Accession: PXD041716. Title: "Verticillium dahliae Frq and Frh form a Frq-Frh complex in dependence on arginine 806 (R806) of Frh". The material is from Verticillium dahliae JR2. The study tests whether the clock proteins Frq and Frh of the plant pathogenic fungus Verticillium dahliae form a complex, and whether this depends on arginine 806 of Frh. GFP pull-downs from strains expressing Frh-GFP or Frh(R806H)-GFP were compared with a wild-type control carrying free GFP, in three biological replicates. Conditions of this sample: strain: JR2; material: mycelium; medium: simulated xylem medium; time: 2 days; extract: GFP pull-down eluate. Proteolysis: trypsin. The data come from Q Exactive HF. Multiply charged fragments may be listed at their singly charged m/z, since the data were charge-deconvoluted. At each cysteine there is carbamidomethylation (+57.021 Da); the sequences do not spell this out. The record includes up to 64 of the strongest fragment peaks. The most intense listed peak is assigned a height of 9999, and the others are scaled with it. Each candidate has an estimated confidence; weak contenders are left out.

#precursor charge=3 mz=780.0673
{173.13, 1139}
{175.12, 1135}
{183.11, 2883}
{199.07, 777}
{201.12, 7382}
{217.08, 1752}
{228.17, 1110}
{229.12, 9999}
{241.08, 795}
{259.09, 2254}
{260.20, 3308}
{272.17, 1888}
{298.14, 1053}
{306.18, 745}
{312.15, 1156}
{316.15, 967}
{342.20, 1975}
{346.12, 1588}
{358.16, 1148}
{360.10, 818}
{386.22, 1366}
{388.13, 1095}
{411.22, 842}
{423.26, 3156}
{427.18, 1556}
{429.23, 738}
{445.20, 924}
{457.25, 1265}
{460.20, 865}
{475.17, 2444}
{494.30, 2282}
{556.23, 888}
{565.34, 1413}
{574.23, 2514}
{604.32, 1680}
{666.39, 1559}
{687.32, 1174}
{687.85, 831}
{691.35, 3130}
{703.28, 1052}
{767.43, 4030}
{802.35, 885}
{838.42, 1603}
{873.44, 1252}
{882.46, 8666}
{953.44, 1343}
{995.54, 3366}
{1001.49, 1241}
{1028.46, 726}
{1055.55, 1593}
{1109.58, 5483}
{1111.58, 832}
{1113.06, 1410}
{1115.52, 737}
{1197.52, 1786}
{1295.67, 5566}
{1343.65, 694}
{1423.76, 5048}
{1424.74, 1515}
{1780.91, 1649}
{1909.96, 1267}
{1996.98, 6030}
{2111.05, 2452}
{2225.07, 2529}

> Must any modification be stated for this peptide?
None.

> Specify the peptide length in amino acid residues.
20 residues long.

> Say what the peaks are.
229.12  b2
882.46  y8
201.12  a2
1996.98  y17
1295.67  y11
1109.58  y10
1423.76  y12
767.43  y7
995.54  y9
260.20  y2
423.26  y3
2225.07  y19
475.17  internal SEEE
494.30  y4
259.09  internal EE
342.20  b3
217.08  internal SE
1780.91  y15
1055.55  y18++
346.12  internal SEE
666.39  y6
565.34  y5
1113.06  y19++
1909.96  y16
687.32  b6
358.16  internal EEV
228.17  internal VK
388.13  internal EEE
298.14  internal DLS-H2O
316.15  internal DLS
445.20  internal DLSE
411.22  b4-H2O
241.08  internal EE-H2O
199.07  internal SE-H2O
429.23  b4
1343.65  b11

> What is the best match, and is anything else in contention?
IDLSEEEVKWNIDTTAAYLK [confident]

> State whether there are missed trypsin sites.
1 in total, after K9.

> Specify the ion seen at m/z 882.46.
What appears at m/z 882.46 is y8, namely the last 8 residues (DTTAAYLK), charge 1+.

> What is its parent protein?
Fructose-bisphosphate aldolase (BJF96_g46, A0A2J8D910), residues 146 to 165.